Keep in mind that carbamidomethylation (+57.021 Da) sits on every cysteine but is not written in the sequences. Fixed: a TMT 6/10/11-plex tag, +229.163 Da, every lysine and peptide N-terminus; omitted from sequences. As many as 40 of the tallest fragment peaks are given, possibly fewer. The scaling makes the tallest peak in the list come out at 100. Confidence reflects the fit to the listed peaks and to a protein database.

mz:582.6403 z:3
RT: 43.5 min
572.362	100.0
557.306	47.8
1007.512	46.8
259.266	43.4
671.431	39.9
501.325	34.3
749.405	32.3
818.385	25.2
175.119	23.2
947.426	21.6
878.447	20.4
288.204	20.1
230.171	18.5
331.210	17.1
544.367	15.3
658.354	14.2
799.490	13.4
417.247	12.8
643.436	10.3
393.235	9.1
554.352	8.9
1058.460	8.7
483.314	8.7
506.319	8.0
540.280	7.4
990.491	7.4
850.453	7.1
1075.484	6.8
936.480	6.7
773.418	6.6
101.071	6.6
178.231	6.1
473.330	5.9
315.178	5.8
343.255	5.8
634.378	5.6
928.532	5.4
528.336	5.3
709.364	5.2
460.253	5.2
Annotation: 175.119 y1, 331.210 y3, 460.253 y4, 557.306 y5, 658.354 y6, 818.385 y7, 947.426 y8, 1075.484 y9, 343.255 b1, 501.325 b3, 572.362 b4, 671.431 b5, 799.490 b6, 928.532 b7, 540.280 y5-NH3, 1058.460 y9-NH3, 483.314 b3-H2O, 554.352 b4-H2O, 473.330 a3, 544.367 a4, 643.436 a5, 101.071 imm Q, 230.171 intact tag
Best hit: IGTAVQECTPEGVR
Assignment confidence: 99%
Chemical formula: C70[13C]4H125N20[15N]O25S
Monoisotopic mass: 1744.8981 Da
Bond coverage: 11 of 13
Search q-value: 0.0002
Protein match: NADH dehydrogenase-like protein YumB (yumB, O05267)
Residues: 231-244
Neutral mass: 1744.899 Da
Residues whose order the peaks leave open: G2-T3, G12-V13

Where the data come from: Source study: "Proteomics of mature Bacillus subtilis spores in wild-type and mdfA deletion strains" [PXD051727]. Sample origin: Bacillus subtilis PY79. The digesting enzyme was trypsin. The instrument in this experiment was Orbitrap Fusion.